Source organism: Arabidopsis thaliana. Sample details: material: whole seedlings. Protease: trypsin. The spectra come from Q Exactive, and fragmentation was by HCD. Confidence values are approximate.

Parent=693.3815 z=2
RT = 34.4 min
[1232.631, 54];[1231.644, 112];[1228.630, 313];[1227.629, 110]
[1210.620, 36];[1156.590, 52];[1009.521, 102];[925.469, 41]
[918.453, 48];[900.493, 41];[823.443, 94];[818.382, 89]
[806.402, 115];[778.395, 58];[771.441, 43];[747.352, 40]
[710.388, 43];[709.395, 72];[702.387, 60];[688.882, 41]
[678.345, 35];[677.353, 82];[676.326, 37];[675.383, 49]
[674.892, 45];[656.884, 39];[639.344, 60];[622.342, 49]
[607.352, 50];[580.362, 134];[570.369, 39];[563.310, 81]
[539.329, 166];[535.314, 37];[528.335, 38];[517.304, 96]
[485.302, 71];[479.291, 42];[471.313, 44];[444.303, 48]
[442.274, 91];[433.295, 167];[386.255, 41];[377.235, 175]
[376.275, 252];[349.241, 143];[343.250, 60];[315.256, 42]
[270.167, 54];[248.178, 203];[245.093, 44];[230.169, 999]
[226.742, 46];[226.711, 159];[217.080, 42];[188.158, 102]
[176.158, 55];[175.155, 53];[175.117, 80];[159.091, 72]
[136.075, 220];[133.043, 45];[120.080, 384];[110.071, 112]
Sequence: (+229.16)-FWNEFGK(+229.16)
Reliability: 99%
Could also be: -
Monoisotopic mass: 1384.7545 Da | Error: -4.4 ppm | Backbone bonds with an ion: 6 of 6 | Residues the ladder does not order: none
Interpreted peaks: {"230.169": "whole tag", "120.080": "immonium F", "376.275": "y1", "377.235": "b1", "433.295": "y2", "349.241": "a1", "580.362": "y3", "806.402": "b4", "1009.521": "y6", "823.443": "y5", "677.353": "b3", "563.310": "b2", "159.091": "immonium W", "709.395": "y4", "778.395": "a4", "710.388": "y4 M+1", "535.314": "a2", "678.345": "b3 M+1"}
Likely co-fragmented peptide: (+229.16)-M(+15.99)TPTK(+229.16)PM(+15.99)VVETFSEYPPLGR/4 at m/z 693.36, with y1 175.117, y4 442.274, y5 539.329, y6 702.387, y8 918.453